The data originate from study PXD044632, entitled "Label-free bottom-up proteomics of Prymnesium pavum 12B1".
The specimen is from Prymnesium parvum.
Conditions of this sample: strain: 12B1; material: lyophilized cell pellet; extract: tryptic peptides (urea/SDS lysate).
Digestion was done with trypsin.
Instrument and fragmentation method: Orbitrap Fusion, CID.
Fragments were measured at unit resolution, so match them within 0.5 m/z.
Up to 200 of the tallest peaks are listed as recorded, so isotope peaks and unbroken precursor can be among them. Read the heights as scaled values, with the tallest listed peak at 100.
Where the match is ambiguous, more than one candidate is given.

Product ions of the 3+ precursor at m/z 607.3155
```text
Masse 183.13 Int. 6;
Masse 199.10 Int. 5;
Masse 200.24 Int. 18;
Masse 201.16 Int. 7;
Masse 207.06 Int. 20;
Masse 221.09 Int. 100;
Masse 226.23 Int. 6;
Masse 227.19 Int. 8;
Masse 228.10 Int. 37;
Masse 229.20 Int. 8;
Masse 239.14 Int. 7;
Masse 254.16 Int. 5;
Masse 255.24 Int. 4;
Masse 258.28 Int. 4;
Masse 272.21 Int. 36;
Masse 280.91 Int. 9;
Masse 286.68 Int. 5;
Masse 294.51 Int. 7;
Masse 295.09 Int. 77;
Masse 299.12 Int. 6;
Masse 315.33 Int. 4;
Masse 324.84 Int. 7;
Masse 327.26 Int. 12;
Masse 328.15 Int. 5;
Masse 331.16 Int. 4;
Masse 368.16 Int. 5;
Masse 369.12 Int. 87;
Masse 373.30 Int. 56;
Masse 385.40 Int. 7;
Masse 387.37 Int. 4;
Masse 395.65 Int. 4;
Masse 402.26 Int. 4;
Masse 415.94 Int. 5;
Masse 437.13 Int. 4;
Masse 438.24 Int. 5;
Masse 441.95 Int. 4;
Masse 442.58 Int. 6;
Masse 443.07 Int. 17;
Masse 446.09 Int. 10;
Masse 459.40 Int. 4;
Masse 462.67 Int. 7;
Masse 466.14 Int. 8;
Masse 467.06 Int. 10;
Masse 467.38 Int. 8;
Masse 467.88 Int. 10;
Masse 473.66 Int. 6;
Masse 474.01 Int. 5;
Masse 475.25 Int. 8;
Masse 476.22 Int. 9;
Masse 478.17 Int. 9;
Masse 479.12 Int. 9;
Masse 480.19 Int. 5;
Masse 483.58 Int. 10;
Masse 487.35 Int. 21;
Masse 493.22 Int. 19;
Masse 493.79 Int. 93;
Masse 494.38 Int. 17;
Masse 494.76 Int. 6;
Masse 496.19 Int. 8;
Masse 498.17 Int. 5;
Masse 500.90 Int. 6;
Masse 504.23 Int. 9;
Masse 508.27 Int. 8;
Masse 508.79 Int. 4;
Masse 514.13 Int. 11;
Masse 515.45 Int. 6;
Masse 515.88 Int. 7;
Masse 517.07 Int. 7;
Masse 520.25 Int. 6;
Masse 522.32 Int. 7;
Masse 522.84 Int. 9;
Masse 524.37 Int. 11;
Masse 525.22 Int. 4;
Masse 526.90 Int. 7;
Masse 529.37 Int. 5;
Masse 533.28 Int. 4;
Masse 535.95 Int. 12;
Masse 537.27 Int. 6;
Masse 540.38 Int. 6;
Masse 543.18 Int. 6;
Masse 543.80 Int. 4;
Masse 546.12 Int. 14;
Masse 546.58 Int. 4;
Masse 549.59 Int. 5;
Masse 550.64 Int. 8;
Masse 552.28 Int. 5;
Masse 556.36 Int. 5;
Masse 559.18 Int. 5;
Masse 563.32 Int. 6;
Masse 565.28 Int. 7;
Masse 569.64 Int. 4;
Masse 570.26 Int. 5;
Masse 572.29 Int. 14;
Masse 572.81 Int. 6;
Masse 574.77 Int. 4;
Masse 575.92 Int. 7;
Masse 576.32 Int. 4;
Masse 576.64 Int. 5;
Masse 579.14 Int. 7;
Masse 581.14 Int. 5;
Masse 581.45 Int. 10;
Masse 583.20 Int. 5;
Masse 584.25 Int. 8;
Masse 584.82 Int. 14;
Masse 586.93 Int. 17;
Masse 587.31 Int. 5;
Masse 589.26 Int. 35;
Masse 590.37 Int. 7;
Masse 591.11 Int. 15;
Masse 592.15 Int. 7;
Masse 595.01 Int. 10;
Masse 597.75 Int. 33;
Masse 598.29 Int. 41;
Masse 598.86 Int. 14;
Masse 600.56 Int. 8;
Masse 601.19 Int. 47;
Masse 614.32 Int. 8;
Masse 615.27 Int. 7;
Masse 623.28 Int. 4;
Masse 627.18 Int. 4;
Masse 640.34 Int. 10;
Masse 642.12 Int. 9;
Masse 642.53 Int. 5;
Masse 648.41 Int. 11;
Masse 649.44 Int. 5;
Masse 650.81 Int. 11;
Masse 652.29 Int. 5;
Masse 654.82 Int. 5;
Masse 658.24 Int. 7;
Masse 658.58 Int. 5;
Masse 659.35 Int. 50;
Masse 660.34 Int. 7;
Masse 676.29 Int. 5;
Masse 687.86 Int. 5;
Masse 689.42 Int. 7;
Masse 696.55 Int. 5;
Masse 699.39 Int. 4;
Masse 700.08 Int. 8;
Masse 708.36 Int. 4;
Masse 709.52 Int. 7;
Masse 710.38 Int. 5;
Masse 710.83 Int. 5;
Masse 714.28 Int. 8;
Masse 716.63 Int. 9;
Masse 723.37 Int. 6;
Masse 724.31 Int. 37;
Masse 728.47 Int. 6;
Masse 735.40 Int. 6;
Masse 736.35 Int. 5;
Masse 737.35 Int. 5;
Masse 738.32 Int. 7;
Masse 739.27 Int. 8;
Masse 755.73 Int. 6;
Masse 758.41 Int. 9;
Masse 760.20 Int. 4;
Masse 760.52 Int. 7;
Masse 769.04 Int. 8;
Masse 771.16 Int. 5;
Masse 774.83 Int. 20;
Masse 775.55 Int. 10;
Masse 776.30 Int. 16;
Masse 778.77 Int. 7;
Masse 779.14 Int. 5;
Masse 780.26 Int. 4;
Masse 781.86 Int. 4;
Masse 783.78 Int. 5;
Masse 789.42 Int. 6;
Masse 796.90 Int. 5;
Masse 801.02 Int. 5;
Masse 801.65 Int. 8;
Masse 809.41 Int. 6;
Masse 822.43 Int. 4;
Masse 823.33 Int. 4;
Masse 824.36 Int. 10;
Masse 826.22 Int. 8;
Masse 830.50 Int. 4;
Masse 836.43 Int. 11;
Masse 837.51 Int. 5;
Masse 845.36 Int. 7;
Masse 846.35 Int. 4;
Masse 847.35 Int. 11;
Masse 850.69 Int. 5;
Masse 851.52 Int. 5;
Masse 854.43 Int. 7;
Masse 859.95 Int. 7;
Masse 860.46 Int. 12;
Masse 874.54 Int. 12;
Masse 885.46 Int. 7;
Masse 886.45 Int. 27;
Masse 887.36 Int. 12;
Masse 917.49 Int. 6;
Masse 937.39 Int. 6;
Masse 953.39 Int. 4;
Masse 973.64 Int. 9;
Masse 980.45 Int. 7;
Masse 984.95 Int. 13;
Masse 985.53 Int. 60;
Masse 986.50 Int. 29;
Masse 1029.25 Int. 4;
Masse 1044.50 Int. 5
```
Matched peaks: [(272.21, "y2"), (373.30, "y3"), (520.25, "y4"), (648.41, "y5"), (776.30, "y6"), (847.35, "y7"), (581.45, "y10²⁺"), (475.25, "b4"), (546.12, "b5"), (659.35, "b6"), (874.54, "b8"), (973.64, "b9"), (487.35, "b9²⁺"), (522.84, "b10²⁺"), (586.93, "b11²⁺"), (650.81, "b12²⁺"), (724.31, "b13²⁺"), (774.83, "b14²⁺"), (758.41, "y6-H2O"), (649.44, "y5 13C"), (660.34, "b6 13C")]
Candidate peptides:
1) FAQQAITNVAQQFTPR [confident]
Modified residues: none | Elemental formula: C81H126N24O24 | Calculated mass: 1818.9377 Da | Matched intensity: 17% | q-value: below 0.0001 | Taxon: Prymnesium parvum | Measured neutral mass: 1818.925 Da